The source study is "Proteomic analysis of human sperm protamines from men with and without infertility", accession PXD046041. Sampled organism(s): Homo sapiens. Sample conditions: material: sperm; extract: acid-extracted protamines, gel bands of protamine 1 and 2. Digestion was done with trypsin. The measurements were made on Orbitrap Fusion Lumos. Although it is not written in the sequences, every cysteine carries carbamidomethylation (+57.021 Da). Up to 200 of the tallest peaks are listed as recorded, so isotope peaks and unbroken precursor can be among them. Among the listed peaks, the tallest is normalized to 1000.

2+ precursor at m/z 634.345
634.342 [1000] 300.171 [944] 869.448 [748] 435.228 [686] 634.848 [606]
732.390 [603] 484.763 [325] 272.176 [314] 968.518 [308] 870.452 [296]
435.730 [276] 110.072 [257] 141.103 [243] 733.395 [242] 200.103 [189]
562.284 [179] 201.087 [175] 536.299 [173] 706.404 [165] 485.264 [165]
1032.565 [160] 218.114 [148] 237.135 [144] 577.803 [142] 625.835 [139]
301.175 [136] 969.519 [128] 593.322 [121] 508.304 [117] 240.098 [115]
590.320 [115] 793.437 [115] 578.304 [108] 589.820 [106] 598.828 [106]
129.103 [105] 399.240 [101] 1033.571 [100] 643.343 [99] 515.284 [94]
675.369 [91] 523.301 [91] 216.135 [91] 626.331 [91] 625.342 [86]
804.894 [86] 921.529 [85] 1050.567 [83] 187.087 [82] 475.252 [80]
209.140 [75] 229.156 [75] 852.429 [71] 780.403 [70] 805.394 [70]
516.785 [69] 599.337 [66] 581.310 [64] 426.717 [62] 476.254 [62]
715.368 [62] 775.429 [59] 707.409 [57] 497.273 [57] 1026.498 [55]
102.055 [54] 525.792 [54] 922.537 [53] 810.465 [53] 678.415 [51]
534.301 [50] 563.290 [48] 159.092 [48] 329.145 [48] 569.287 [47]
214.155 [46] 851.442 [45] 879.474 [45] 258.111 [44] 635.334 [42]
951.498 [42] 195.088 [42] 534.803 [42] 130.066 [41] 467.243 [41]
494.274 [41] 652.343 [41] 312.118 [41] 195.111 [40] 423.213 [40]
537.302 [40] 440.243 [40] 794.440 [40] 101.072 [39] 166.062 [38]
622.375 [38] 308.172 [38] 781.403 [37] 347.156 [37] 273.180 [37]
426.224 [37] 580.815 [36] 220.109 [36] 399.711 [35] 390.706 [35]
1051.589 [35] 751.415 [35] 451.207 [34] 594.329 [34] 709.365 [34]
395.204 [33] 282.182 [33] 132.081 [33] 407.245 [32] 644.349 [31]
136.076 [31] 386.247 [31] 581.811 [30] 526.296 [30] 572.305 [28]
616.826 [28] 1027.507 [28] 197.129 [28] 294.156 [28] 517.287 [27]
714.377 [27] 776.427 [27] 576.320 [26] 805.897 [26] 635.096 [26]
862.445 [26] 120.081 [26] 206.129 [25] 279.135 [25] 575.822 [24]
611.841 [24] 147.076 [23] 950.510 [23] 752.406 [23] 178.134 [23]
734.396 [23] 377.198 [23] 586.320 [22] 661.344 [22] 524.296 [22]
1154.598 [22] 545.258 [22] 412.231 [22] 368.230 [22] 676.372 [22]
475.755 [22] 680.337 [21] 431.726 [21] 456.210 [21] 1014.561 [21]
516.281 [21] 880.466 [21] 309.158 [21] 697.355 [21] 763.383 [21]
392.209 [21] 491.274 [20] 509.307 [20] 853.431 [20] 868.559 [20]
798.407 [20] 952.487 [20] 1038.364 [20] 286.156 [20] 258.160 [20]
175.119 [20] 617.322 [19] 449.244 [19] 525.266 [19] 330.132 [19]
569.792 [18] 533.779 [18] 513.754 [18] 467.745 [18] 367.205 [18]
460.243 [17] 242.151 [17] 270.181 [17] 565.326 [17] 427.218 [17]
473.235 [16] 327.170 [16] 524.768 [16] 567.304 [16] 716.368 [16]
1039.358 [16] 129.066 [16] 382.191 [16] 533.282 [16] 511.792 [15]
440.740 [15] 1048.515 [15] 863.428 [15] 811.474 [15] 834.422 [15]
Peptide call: LWVHGLSKEQA (near certain)
Molecular formula: C58H90N16O16; Theoretical neutral mass: 1266.6721 Da; Intensity explained: 77%; Bond coverage: 10 of 10; Protein: Semenogelin-2 (SEMG2, Q02383); Specificity: one end was not made by the enzyme; Order not shown by the fragments: none
Fragment assignments: 634.342 = parent²⁺, 300.171 = b2, 869.448 = y8, 435.228 = y8²⁺, 634.848 = parent²⁺ isotope, 732.390 = y7, 484.763 = y9²⁺, 272.176 = a2, 968.518 = y9, 870.452 = y8 isotope, 435.730 = y8²⁺ isotope, 110.072 = imm(H), 733.395 = y7 isotope, 200.103 = y2-H2O, 562.284 = y5, 201.087 = y2-NH3, 536.299 = b4, 706.404 = b6, 485.264 = y9²⁺ isotope, 1032.565 = b9-H2O, 218.114 = y2, 237.135 = int VH, 577.803 = y10²⁺, 625.835 = parent-NH3²⁺, 301.175 = b2 isotope, 969.519 = y9 isotope, 593.322 = b5, 508.304 = a4, 240.098 = int EQ-H2O, 590.320 = b10²⁺ isotope, 793.437 = b7, 578.304 = y10²⁺ isotope, 589.820 = b10²⁺, 399.240 = b3, 1033.571 = b9-H2O isotope, 675.369 = y6, 216.135 = int SK, 626.331 = parent-NH3²⁺ isotope, 625.342 = parent-H2O²⁺, 921.529 = b8, 1050.567 = b9, 475.252 = y4, 209.140 = int VH-CO, 852.429 = y8-NH3, 516.785 = b9-H2O²⁺, 581.310 = b10-NH3²⁺, 426.717 = y8-NH3²⁺, 715.368 = y7-NH3, 775.429 = b7-H2O, 707.409 = b6 isotope, 102.055 = imm(E), 525.792 = b9²⁺, 922.537 = b8 isotope, 678.415 = a6, 563.290 = y5 isotope, 159.092 = imm(W), 329.145 = y3-H2O, 569.287 = y10-NH3²⁺, 851.442 = y8-H2O, 258.111 = int EQ, 951.498 = y9-NH3, 195.088 = int HG, 423.213 = int WVH, 537.302 = b4 isotope, 794.440 = b7 isotope, 101.072 = imm(Q), 308.172 = int HGL, 347.156 = y3, 273.180 = a2 isotope, 426.224 = y8-H2O²⁺, 580.815 = b10-H2O²⁺, 594.329 = b5 isotope, 395.204 = int HGLS, 581.811 = b10-NH3²⁺ isotope, 526.296 = b9²⁺ isotope, 294.156 = int VHG, 517.287 = b9-H2O²⁺ isotope, 714.377 = y7-H2O, 776.427 = b7-H2O isotope, 950.510 = y9-H2O, 734.396 = y7 2nd isotope, 1154.598 = y10, 545.258 = y5-NH3, 676.372 = y6 isotope, 509.307 = a4 isotope, 853.431 = y8-NH3 isotope, 286.156 = int WV, 258.160 = int WV-CO, 330.132 = y3-NH3, 569.792 = y10-NH3²⁺ isotope, 565.326 = a5, 427.218 = y8-NH3²⁺ isotope, 473.235 = int SKEQ, 716.368 = y7-NH3 isotope